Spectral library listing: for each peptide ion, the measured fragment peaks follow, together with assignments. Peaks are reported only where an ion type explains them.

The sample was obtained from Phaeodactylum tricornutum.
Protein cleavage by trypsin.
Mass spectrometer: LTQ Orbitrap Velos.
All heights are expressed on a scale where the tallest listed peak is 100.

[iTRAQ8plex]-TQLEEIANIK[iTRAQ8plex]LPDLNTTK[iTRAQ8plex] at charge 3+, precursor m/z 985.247
353.1820 14 internal QLE-H2O
371.1930 7 internal QLE
406.2580 13 b1
451.3140 29 y1
534.3140 16 b2
552.3600 8 y2
647.3980 11 b3
653.4110 9 y3
776.4410 14 b4
819.5020 11 y9^2
875.0150 51 b10^2
880.5350 25 y5
905.4840 28 b5
931.5610 63 b11^2
968.5970 7 y12^2
979.2420 18 precursor-H2O^3
979.5730 36 precursor-NH3^3
1018.5710 22 b6
1037.6021 16 b13^2
1089.6050 13 b7
1092.6169 100 y7
1094.1460 8 b14^2
1203.6500 21 b8
1205.6970 26 y8
1210.7240 7 y16^2
1274.7290 7 y17^2
1316.7419 34 b9
Confidence: 99%

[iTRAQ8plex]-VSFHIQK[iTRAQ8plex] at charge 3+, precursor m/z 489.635
110.0710 100 immonium H
223.1550 4 internal HI-CO
242.1500 2 internal IQ
251.1500 3 internal HI
290.1920 1 y2^2
305.2100 9 cleaved tag
372.1660 3 internal SFH
388.2220 44 b4^2
404.2780 14 b1
415.2620 8 y4^2
444.7640 4 b5^2
451.3160 30 y1
473.2990 10 b2-H2O
483.6290 2 precursor-H2O^3
483.9580 3 precursor-NH3^3
491.3100 18 b2
508.7920 6 b6^2
532.3070 2 y6^2
561.3630 7 y2-H2O
562.3480 23 y2-NH3
579.3740 32 y2
610.3830 13 a3
620.3670 21 b3-H2O
638.3780 57 b3
692.4570 21 y3
747.4440 6 a4
775.4370 18 b4
829.5230 2 y4
Confidence: 99%

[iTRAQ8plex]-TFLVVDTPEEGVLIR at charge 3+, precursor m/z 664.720
102.0550 6 immonium E
305.2100 15 cleaved tag
316.1520 5 internal VDT
456.7620 66 y8^2
507.2810 9 y9^2
553.3250 13 b2
555.7870 16 y10-H2O^2
557.3780 18 y5
658.7120 100 precursor-H2O^3
666.4080 51 b3
686.4260 12 y6
765.4760 62 b4
815.4680 14 y7
864.5500 21 b5
912.5160 84 y8
979.5730 23 b6
1013.5560 16 y9
1080.6169 18 b7
1110.5770 14 y10-H2O
1128.5920 42 y10
1209.6490 11 y11-H2O
1227.6530 12 y11
Confidence: 99%